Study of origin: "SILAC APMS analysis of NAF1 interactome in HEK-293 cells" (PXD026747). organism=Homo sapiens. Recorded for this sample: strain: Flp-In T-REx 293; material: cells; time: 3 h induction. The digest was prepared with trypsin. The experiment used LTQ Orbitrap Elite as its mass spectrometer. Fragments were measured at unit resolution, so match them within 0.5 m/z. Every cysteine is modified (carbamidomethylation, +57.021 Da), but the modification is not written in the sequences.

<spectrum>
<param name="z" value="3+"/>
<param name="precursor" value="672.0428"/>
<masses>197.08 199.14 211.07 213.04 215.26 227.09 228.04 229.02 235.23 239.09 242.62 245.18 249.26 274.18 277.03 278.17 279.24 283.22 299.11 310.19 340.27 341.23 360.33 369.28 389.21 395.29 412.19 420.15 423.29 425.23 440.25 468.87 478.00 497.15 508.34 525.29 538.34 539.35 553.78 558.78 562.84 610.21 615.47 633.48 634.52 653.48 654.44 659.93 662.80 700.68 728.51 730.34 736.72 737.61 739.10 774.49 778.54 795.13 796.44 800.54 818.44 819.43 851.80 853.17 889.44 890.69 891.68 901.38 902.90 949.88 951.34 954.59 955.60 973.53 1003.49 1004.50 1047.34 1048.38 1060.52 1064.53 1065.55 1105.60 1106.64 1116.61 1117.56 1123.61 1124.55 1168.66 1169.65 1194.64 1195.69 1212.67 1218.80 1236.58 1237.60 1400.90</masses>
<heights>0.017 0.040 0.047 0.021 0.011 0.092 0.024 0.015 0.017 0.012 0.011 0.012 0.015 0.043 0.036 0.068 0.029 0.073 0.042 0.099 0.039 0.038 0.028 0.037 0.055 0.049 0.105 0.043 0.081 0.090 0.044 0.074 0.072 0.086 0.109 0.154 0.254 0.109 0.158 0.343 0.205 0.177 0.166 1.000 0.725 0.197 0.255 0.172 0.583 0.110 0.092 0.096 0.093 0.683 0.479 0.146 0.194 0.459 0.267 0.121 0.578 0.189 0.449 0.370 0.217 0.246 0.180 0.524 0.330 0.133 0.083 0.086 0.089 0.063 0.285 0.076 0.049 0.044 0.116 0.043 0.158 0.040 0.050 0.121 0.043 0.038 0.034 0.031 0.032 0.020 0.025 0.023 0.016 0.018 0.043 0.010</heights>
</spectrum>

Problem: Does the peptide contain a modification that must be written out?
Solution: Yes, a SILAC label on K18.

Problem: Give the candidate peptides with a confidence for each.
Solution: LPVIDPESGNTLYILTHK(+4) - 99%

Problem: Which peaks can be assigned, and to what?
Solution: b2 211.07, b3 310.19, y3 389.21, b4 423.29, y8++ 497.15, b5 538.34, b5 13C 539.35, y5 615.47, b13++ 700.68, y13++ 739.10, y6 778.54, y14++ 796.44, b8 851.80, y15++ 853.17, y16++ 902.90, y17++ 951.34, b11-H2O 1105.60, b11 1123.61, b11 13C 1124.55